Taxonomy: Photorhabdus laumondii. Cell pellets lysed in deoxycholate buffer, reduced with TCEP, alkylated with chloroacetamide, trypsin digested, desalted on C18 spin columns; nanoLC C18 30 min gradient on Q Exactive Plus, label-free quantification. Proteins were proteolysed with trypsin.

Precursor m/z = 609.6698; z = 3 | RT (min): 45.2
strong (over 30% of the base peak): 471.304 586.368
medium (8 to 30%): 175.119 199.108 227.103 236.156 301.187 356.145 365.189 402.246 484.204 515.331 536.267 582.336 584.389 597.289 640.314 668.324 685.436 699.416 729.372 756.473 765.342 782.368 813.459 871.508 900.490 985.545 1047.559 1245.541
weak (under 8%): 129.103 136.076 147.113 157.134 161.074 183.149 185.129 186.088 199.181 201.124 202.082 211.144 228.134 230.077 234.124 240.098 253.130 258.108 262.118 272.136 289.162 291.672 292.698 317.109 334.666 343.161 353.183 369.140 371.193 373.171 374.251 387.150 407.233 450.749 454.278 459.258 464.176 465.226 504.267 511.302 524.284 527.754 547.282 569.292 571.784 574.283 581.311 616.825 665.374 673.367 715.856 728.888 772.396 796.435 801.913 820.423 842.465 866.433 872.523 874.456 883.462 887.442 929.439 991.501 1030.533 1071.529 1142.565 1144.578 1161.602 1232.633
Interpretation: RPASVAM[+15.9949]INDAVALINR
Confidence: firm, 99%
Modifications: oxidation on M7; Chemical formula: C77H135N25O24S; Monoisotopic mass: 1825.9833 Da; Mass error: +2.4 ppm; Intensity explained: 25%; Backbone bonds with an ion: 12 of 16; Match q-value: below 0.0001; Organism: Photorhabdus laumondii; Order not fixed by the main ion series: R1-V5
Peak annotations: 175.12 (y1), 289.16 (y2), 402.25 (y3), 515.33 (y4), 586.37 (y5), 685.44 (y6), 756.47 (y7), 871.51 (y8), 985.55 (y9), 511.30 (b5), 582.34 (b6), 291.67 (b6²⁺), 729.37 (b7), 365.19 (b7²⁺), 1071.53 (b10), 536.27 (b10²⁺), 1142.57 (b11), 571.78 (b11²⁺), 272.14 (y2-NH3), 665.37 (b7-CH4SO), 527.75 (b10-NH3²⁺), 343.16 (int(IND)), 872.52 (y8 iso1)